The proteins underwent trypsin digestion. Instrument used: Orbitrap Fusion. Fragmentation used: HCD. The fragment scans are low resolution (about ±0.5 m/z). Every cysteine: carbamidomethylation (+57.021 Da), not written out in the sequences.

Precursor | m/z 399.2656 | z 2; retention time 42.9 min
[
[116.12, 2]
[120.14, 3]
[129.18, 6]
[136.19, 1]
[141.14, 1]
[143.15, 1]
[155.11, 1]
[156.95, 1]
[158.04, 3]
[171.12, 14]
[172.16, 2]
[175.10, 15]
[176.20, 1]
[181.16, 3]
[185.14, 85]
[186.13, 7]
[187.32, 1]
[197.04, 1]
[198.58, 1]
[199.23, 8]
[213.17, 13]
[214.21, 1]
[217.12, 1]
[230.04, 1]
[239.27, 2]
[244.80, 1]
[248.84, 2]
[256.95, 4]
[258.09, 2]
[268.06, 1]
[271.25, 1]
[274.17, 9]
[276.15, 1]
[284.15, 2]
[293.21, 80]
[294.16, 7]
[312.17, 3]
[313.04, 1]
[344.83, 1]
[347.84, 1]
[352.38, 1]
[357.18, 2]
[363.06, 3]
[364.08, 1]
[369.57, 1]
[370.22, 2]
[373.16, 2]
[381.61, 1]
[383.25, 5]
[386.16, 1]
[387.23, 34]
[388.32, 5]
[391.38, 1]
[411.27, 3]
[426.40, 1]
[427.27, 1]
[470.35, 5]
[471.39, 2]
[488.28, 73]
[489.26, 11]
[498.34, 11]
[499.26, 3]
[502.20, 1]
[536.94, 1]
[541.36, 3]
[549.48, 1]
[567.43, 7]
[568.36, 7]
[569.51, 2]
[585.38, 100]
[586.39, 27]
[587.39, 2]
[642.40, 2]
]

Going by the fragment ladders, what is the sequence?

The precursor at m/z 399.2656, charge 2+, has a neutral mass of 796.517 Da.

y ladder (C-terminus first), start = water + proton (19.018):
y1 175.10: +156.08 = R
y2 274.17: +99.07 = V
y3 387.23: +113.06 = L/I
y4 488.28: +101.05 = T
y5 585.38: +97.10 = P
What is left from the last y ion to MH+: 212.14 = a gap that may be D + P, or L/I + V (this step gives no order)

From a start of one proton (1.007), the b ions read from the N-terminal end:
b2 213.17: +212.16 = a gap that may be D + P, or L/I + V (this step gives no order)
b4 411.27: +198.10 = a gap that may be P + T, or V + V (this step gives no order)
The whole peptide (MH+ - H2O) lies 368.24 above the last b ion, matching a gap, not read here

Sequence with mass gaps: <gap 212.16>PTLVR. L = Leu or Ile.

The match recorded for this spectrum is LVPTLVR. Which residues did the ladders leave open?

212.16 Da is LV, whose residues add up to 212.152.
Calculated mass 796.517 Da; observed 796.517 Da.

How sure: almost certain
Ions assigned: 158.04 = y1-NH3; 175.10 = y1; 185.14 = a2; 213.17 = b2; 274.17 = y2; 293.21 = y5^2; 383.25 = a4; 387.23 = y3; 388.32 = y3+i; 411.27 = b4; 470.35 = y4-H2O; 471.39 = y4-H2O+i; 488.28 = y4; 489.26 = y4+i; 567.43 = y5-H2O; 585.38 = y5; 586.39 = y5+i